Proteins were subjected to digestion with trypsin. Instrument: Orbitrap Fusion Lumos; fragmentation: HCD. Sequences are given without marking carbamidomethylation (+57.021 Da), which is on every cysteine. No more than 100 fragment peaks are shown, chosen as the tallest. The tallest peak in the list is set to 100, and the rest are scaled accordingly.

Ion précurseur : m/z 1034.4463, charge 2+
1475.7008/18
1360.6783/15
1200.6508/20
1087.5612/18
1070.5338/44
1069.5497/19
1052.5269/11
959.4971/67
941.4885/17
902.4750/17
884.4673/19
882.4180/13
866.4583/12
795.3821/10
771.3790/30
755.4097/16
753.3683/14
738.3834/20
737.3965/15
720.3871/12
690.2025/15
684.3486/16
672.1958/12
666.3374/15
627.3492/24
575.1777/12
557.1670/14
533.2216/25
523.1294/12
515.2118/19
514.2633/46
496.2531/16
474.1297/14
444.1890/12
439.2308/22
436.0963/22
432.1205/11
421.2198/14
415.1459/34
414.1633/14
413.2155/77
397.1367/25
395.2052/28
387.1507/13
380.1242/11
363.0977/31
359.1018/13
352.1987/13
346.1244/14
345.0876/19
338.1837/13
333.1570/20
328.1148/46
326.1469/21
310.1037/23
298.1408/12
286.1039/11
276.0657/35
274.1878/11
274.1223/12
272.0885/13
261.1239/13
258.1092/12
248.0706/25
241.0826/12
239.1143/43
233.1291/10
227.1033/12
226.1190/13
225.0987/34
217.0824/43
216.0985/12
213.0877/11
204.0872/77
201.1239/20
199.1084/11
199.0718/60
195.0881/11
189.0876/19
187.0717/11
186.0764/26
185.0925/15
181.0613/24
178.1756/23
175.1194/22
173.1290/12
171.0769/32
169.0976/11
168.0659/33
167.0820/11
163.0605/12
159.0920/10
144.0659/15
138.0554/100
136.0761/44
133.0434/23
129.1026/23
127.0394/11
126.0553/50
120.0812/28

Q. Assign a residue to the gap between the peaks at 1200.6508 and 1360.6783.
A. That is a gap of 160.0275, so it matches cysteine (C) with carbamidomethylation (residue mass 160.0306).

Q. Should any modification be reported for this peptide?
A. The answer is no.

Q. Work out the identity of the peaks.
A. 413.2155 (y4), 514.2633 (y5), 627.3492 (y6), 755.4097 (y7), 902.4750 (y8), 959.4971 (y9), 1087.5612 (y10), 1200.6508 (y11), 1360.6783 (y12), 1475.7008 (y13), 217.0824 (b2), 346.1244 (b3), 395.2052 (y4-H2O), 496.2531 (y5-H2O), 737.3965 (y7-H2O), 738.3834 (y7-NH3), 884.4673 (y8-H2O), 941.4885 (y9-H2O), 1069.5497 (y10-H2O), 1070.5338 (y10-NH3), 199.0718 (b2-H2O), 328.1148 (b3-H2O), 415.1459 (b4-H2O), 575.1777 (b5-H2O), 690.2025 (b6-H2O), 189.0876 (a2), 326.1469 (int THS), 333.1570 (int QGF), 338.1837 (int HSL), 345.0876 (int SCD-H2O), 352.1987 (int LTH), 363.0977 (int SCD), 436.0963 (int CDC), 439.2308 (int LTHS), 523.1294 (int SCDC), 120.0812 (immonium F), 133.0434 (immonium C(cam))

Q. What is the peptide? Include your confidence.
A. ESESCDCLQGFQLTHSLG [99%]